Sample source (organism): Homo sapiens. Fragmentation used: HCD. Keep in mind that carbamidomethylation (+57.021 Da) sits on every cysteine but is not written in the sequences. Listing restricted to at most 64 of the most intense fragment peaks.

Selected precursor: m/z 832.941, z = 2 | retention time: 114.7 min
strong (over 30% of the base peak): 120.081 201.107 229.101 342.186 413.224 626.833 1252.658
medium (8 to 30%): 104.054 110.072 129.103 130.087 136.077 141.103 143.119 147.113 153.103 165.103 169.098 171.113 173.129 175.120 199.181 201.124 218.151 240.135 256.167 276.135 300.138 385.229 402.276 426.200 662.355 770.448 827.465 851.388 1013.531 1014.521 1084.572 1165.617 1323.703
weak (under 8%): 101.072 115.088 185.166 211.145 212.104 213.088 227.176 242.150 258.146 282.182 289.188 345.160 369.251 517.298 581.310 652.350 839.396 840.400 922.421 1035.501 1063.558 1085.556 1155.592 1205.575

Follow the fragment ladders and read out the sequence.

Charge 2+ and m/z 832.941 put the neutral mass of the precursor at 1663.867 Da.

From a start of water plus a proton (19.018), the y ions read from the C-terminal end:
y1 147.113: +128.095 = K
y2 218.151: +71.038 = A
y3 289.188: +71.037 = A
y4 402.276: +113.088 = L/I
y5 517.298: +115.022 = D
y ion 770.448: +253.150 = a gap, perhaps P + R
y ion 827.465: +57.017 = G
y ion 1013.531: +186.066 = a gap, perhaps W, or A + D, or E + G
y ion 1084.572: +71.041 = A
y ion 1155.592: +71.020 = A
y ion 1252.658: +97.066 = P
y ion 1323.703: +71.045 = A
Gap between the last y ion and the whole peptide (MH+): 341.17 = a stretch that the mass alone does not identify

Here is the b series, read from the N-terminus and starting from a proton (1.007):
b2 229.101: +228.094 = a gap, perhaps D + L/I, or E + V, or M + P, or N + N
b3 342.186: +113.085 = L/I
b4 413.224: +71.038 = A
b6 581.310: +168.086 = a gap, perhaps A + P
b7 652.350: +71.040 = A

Putting the steps together: {228.094}LAPAA{186.066}G{253.150}DLAAK. This is not a full sequence. Any L could be I.

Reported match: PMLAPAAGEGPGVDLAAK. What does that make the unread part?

The gap of 228.094 is PM, calculated 228.093.
The gap of 186.066 is GE, calculated 186.064.
The gap of 253.150 is PGV, calculated 253.143.
Whole peptide: calculated 1663.860 Da, measured 1663.867.

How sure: very high
Peak assignments:
ion	m/z
imm. M	104.054
y1-H2O	129.103
y1-NH3	130.087
int. AP-CO	141.103
y1	147.113
int. AP	169.098
a2	201.107
y2-NH3	201.124
int. GPG	212.104
y2	218.151
b2	229.101
int. APA	240.135
int. LAA	256.167
int. LAP	282.182
y3	289.188
b3	342.186
a4	385.229
y4	402.276
b4	413.224
int. PAAGE	426.200
y5	517.298
b6	581.310
y14++	626.833
b7	652.350
y15++	662.355
y8	770.448
y9	827.465
y11	1013.531
y12	1084.572
y13	1155.592
y14	1252.658
y15	1323.703